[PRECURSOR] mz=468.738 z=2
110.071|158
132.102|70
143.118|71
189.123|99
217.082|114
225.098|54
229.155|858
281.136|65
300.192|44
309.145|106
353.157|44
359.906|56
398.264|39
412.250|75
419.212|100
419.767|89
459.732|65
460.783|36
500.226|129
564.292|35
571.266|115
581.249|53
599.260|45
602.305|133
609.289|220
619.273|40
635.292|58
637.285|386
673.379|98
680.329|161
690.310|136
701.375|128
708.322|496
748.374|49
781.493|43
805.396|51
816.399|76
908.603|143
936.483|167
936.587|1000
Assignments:
m/z 132.10: y1 +L
m/z 229.16: y2 +P
m/z 300.19: y3 +A
m/z 225.10: b2 +HS
m/z 353.16: b3 +Q
m/z 500.23: b4 +F
m/z 637.29: b5 +H
m/z 708.32: b6 +A
m/z 619.27: b5-H2O
m/z 690.31: b6-H2O
m/z 609.29: a5
m/z 680.33: a6
m/z 459.73: parent-H2O^2+
m/z 110.07: H immonium
Best match: HSQFHAPL
Probability: 99%
Other contenders: none close
PTMs: none | Theoretical neutral mass: 935.4613 Da | Intensity explained: 48% | Cleavages seen: 6 of 7 | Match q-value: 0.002 | Taxon: Homo sapiens | Precursor neutral mass: 935.461 Da | Order not shown by the fragments: H1-S2

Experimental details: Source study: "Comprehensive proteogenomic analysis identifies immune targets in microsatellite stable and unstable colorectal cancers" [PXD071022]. Species: Homo sapiens. Recorded for this sample: material: primary tumor tissue (colon); clinical group: colorectal adenocarcinoma; extract: HLA class I peptides (W6/32 immunoprecipitation). The peptides were not produced by a protease digestion step. Spectra were acquired on Orbitrap Ascend.